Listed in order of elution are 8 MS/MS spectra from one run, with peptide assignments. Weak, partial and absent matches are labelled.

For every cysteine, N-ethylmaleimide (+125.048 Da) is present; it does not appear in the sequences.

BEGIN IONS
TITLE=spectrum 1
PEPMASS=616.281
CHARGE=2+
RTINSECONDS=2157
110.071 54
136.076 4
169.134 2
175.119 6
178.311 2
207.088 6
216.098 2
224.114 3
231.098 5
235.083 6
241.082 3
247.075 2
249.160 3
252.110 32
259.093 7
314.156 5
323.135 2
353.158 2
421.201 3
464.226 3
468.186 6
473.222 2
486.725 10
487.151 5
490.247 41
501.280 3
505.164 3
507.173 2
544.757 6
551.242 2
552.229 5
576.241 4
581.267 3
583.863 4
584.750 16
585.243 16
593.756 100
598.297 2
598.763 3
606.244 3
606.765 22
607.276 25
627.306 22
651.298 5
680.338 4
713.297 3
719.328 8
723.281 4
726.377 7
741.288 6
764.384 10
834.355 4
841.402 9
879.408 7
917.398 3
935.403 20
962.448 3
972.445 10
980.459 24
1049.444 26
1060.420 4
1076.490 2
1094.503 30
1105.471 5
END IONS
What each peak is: 175.119 y1 +R, 252.110 b2 +HN, 353.158 b3 +T, 468.186 b4 +D, 581.267 b5 +L, 680.338 b6 +V, 235.083 b2-NH3, 224.114 a2, 606.765 prec-NH3++, 110.071 Imm-H
Peptide matches:
- HNTDLVM[Oxidation]CR via the M+2 peak (about even, 55%)

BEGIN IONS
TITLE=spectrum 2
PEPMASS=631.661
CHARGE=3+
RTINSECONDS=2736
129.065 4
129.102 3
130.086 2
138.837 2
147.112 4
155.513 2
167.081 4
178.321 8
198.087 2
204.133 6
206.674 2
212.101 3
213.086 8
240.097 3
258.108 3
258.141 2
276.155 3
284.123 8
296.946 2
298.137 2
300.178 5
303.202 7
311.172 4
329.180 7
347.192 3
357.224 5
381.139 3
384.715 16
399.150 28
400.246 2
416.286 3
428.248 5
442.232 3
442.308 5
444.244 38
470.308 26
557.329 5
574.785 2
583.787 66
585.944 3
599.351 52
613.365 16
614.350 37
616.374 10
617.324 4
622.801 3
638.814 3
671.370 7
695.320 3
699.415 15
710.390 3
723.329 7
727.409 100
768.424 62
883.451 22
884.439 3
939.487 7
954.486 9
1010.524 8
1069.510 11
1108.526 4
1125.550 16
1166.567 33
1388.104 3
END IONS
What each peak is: 147.112 y1 +K, 276.155 y2 +E, 347.192 y3 +A, 444.244 y4 +P, 557.329 y5 +L, 671.370 y6 +N, 768.424 y7 +P, 384.715 y7++, 883.451 y8 +D, 442.232 y8++, 954.486 y9 +A, 1069.510 y10 +N[Deamidated], 1166.567 y11 +P, 583.787 y11++, 357.224 b3 +RIS, 470.308 b4 +I, 599.351 b5 +E, 300.178 b5++, 727.409 b6 +Q, 939.487 b8 +PN[Deamidated], 1010.524 b9 +A, 1125.550 b10 +D, 129.102 y1-H2O, 130.086 y1-NH3, 258.141 y2-H2O, 329.180 y3-H2O, 574.785 y11-H2O++, 638.814 y12-H2O++, 1108.526 b10-NH3, 699.415 a6, 212.101 PN internal, 213.086 PN[Deamidated] internal, 240.097 EQ-H2O internal, 258.108 EQ internal, 284.123 PN[Deamidated]A internal, 298.137 PAE internal, 399.150 PN[Deamidated]AD internal
Peptide matches:
- RISIEQPN[Deamidated]ADPNLPAEK (almost certain, 99%)

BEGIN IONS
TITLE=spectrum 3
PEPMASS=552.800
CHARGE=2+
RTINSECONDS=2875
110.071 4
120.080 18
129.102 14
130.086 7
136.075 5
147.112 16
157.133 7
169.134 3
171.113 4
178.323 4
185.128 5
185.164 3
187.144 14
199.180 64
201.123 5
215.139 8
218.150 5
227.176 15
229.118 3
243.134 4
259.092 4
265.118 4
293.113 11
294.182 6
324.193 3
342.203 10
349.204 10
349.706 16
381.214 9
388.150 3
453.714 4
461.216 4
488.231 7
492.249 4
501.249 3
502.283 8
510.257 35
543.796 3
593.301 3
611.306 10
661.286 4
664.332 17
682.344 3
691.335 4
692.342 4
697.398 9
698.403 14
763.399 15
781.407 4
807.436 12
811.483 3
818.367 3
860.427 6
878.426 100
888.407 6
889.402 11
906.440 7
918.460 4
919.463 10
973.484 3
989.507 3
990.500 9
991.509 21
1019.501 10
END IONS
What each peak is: -
Peptide matches: unknown

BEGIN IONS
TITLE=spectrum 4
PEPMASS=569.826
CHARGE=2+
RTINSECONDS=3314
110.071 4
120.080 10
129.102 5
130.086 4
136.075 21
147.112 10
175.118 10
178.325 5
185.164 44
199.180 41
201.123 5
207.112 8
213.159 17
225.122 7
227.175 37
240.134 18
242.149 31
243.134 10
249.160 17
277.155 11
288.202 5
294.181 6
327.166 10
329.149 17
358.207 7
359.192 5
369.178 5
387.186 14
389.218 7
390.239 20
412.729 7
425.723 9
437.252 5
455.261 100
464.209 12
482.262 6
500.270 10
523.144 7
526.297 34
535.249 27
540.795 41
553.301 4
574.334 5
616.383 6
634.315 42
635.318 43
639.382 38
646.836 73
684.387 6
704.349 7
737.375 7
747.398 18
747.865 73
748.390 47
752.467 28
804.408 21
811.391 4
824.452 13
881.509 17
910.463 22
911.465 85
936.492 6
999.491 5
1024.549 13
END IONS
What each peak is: 147.112 y1 +K, 358.207 y3 +PN, 455.261 y4 +P, 526.297 y5 +A, 639.382 y6 +L, 752.467 y7 +I, 881.509 y8 +E, 387.186 b4, 500.270 b5 +I, 684.387 b7 +LA, 129.102 y1-H2O, 130.086 y1-NH3, 437.252 y4-H2O, 240.134 b3-H2O, 369.178 b4-H2O, 482.262 b5-H2O, 359.192 a4
Peptide matches:
- GSLEILAPPNK (almost certain, 99%)

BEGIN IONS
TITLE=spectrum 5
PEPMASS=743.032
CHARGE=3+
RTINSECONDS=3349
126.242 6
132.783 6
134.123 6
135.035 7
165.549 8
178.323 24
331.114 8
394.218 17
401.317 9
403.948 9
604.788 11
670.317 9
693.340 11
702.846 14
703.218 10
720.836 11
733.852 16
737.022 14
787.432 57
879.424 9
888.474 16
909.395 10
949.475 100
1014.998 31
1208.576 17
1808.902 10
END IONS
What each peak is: 787.432 y7, 394.218 y7++, 888.474 y8 +T, 949.475 y18++, 1014.998 y19++ +M, 1208.576 b12, 604.788 b12++, 670.317 b13++ +M, 720.836 b14++ +T, 737.022 prec-H2O+++
Peptide matches:
- TPMPSRPESPGAMTPSIN[Deamidated]SLR (more likely than not, 80%)

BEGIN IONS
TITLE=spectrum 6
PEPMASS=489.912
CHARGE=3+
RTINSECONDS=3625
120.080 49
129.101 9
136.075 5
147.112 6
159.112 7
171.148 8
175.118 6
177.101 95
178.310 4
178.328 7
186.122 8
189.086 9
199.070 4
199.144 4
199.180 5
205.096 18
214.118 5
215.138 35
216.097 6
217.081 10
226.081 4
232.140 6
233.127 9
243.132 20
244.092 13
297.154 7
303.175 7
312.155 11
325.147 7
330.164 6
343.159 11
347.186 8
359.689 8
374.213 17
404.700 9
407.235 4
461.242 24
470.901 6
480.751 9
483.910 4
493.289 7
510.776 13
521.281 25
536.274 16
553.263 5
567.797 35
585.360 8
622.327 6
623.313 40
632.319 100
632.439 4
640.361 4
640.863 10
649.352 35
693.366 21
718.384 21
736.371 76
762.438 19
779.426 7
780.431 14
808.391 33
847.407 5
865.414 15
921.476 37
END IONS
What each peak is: 147.112 y1 +K, 493.289 y3 +W[Trp->Kynurenin]R, 622.327 y4 +E, 693.366 y5 +A, 347.186 y5++, 808.391 y6 +D, 404.700 y6++, 921.476 y7 +L, 461.242 y7++, 510.776 y8++ +V, 567.797 y9++ +N, 632.319 y10++ +E, 470.901 y11+++ +F, 205.096 b2 +GF, 129.101 y1-H2O, 623.313 y10-H2O++, 177.101 a2, 483.910 prec-H2O+++, 186.122 NV-CO internal, 214.118 NV internal, 216.097 EN-CO internal, 226.081 EN-H2O internal, 244.092 EN internal, 325.147 ENV-H2O internal, 343.159 ENV internal, 120.080 Imm-F
Peptide matches:
- GFENVLDAEW[Trp->Kynurenin]RK (highly likely, 90%)

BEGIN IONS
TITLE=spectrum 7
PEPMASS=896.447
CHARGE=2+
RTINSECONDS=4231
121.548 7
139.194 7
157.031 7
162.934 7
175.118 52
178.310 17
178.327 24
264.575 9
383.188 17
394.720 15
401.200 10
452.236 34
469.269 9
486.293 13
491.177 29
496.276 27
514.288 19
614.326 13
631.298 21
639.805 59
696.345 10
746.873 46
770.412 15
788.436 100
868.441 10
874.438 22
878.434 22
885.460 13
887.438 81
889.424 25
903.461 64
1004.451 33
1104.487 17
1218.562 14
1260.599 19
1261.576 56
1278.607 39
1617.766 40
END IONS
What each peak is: 175.118 y1 +R, 788.436 y7, 903.461 y8 +D, 452.236 y8++, 1278.607 y11 +PYD, 639.805 y11++, 696.345 y12++ +L, 746.873 y13++ +T, 401.200 b4, 514.288 b5 +L, 889.424 b8 +PYD, 1004.451 b9 +D, 1617.766 b15, 770.412 y7-H2O, 885.460 y8-H2O, 1260.599 y11-H2O, 1261.576 y11-NH3, 631.298 y11-NH3++, 383.188 b4-H2O, 496.276 b5-H2O, 486.293 a5, 887.438 prec-H2O++, 491.177 PYDD internal
Peptide matches:
- LGETLPYDDTGALRDR (about even, 45%)
- LGETLPYDDTGAIRDR (about even, 45%)
Leucine and isoleucine cannot be told apart here.

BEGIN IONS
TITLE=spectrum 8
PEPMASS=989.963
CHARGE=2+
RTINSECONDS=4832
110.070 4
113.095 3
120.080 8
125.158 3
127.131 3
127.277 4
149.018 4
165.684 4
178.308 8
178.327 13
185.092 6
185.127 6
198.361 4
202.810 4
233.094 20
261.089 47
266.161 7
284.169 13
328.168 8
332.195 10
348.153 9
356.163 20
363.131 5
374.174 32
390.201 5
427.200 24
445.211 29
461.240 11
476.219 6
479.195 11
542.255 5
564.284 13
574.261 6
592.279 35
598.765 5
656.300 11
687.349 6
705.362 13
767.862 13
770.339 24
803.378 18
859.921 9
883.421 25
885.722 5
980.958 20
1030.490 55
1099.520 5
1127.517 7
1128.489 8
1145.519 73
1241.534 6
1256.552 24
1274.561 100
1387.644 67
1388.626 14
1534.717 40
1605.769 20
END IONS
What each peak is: 284.169 y2 +HK, 542.255 y4 +EE, 656.300 y5 +N, 770.339 y6 +N, 883.421 y7 +I, 1030.490 y8 +F, 1145.519 y9 +N[Deamidated], 1274.561 y10 +E, 1387.644 y11 +I, 1534.717 y12 +F, 767.862 y12++, 803.378 y13++ +A, 859.921 y14++ +I, 261.089 b2 +EM, 374.174 b3 +I, 445.211 b4 +A, 592.279 b5 +F, 705.362 b6 +I, 266.161 y2-H2O, 1127.517 y9-H2O, 1128.489 y9-NH3, 1256.552 y10-H2O, 356.163 b3-H2O, 427.200 b4-H2O, 687.349 b6-H2O, 233.094 a2, 564.284 a5, 980.958 prec-H2O++, 185.127 IA internal, 332.195 IAF internal, 390.201 FIE internal, 461.240 AFIE internal, 110.070 Imm-H, 120.080 Imm-F
Peptide matches:
- EMIAFIEN[Deamidated]FINNEEHK (almost certain, 99%)

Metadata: Organisms in this study: Yarrowia lipolytica and Rhodotorula toruloides. Recorded for this sample: strain: IFO0880; material: cells; method: label-free data-dependent acquisition, Orbitrap Fusion Lumos. Protease: trypsin. Fragmentation method: HCD.